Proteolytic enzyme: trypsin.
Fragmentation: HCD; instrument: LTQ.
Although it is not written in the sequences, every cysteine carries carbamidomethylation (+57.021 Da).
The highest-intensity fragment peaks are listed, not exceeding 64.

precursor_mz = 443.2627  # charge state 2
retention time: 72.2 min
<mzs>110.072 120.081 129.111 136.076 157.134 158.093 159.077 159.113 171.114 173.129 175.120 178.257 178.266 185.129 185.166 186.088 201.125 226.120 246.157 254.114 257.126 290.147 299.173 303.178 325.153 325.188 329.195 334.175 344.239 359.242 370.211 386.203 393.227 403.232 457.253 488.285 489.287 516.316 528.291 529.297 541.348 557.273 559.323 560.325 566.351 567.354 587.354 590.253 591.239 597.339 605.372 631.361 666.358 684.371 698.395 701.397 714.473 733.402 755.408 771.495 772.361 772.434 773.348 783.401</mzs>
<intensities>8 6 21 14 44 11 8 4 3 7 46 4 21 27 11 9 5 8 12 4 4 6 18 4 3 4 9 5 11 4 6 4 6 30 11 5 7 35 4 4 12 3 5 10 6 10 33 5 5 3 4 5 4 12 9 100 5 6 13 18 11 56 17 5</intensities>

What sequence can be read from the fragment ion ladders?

Given a precursor m/z of 443.2627 and a charge of 2+, the neutral mass equals 884.511 Da.

The y-ion series, read from the C-terminus, with a start of 19.018 (water plus a proton):
y1 175.120: +156.102 = R
y2 290.147: +115.027 = D
y3 403.232: +113.085 = L/I
y4 516.316: +113.084 = L/I
y5 587.354: +71.038 = A
y6 701.397: +114.043 = N
y7 772.434: +71.037 = A
How far from the last y ion to MH+? 113.08 = L/I

b series from the N-terminal end, starting value H+ (1.007):
b2 185.129: +184.122 = a gap consistent with A + L/I
b3 299.173: +114.044 = N
b4 370.211: +71.038 = A

The peptide in the match is LANALLDR, at 884.508 Da by calculation. The steps do not tell L from I, so the letters chosen there are not shown by the ladders.

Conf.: near certain
Fragment assignments:
  701.397 y6
  772.434 y7
  175.120 y1
  157.134 a2
  516.316 y4
  587.354 y5
  403.232 y3
  185.129 b2
  299.173 b3
  755.408 y7-NH3
  684.371 y6-NH3
  158.093 y1-NH3
  186.088 internal AN
  290.147 y2
  370.211 b4
  386.203 y3-NH3
  257.126 internal ANA